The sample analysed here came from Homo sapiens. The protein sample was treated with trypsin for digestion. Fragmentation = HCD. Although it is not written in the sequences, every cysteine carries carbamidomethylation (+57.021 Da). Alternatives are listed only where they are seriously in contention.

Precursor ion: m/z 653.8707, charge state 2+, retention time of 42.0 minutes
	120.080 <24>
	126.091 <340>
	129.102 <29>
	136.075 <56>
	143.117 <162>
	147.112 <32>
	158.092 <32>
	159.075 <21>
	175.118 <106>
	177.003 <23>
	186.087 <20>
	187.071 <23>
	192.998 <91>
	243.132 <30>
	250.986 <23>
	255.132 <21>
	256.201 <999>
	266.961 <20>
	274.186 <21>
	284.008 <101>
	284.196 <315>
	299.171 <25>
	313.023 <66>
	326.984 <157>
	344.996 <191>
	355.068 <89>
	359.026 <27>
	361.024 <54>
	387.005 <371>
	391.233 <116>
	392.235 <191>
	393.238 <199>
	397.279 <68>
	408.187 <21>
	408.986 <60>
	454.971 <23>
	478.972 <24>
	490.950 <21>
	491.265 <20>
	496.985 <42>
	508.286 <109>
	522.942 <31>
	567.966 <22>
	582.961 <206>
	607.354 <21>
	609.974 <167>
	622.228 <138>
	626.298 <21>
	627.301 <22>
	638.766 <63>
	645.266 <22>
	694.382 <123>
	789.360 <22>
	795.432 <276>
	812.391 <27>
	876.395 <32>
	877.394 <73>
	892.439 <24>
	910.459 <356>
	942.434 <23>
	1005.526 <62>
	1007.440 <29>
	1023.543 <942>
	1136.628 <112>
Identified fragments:
* 175.118 = y1 +R
* 274.186 = y2 +V
* 508.286 = y4 +AY
* 607.354 = y5 +V
* 694.382 = y6 +S
* 795.432 = y7 +T
* 910.459 = y8 +D
* 1023.543 = y9 +L
* 1136.628 = y10 +I
* 284.196 = b2 +[Acetyl]-KI
* 397.279 = b3 +L
* 158.092 = y1-NH3
* 491.265 = y4-NH3
* 1005.526 = y9-H2O
* 143.117 = a1
* 256.201 = a2
* 136.075 = Imm-Y
Best hit: [Acetyl]-KILDTSVAYVR
ID confidence: 0.80
Next best: K[Acetyl]ILDTSVAYVR (0.20)
The site of the modification is ambiguous.
Protein match: Kinesin-like protein KIF1B (KIF1B, O60333); Measured neutral mass: 1305.727 Da